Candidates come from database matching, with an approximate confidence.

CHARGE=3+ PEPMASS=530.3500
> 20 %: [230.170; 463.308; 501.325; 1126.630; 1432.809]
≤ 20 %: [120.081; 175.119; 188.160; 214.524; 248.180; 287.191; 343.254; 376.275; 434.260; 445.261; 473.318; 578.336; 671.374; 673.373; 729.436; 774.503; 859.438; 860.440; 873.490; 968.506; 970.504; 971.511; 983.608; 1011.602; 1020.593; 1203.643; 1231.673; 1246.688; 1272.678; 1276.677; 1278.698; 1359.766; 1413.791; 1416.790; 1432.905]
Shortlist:
- [TMT6plex]-LK[TMT6plex]DLEK[TMT6plex]R - 0.45
- [TMT6plex]-IK[TMT6plex]DLEK[TMT6plex]R - 0.40
Precursor neutral mass: 1588.028 Da
Peaks accounted for (best match): 175.119 is y1, 230.170 is whole tag, 343.254 is b1, 445.261 is y5^2, 774.503 is y4

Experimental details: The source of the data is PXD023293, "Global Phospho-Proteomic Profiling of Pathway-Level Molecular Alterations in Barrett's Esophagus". Taxonomy: Homo sapiens. Sample details: material: esophageal biopsy; multiplexed: Barrett's esophagus, paired adjacent normal and non-Barrett's control biopsies. Protease for the digest: trypsin. Data acquired on Q Exactive HF-X. Note that fragments of known charge are reported as if singly charged.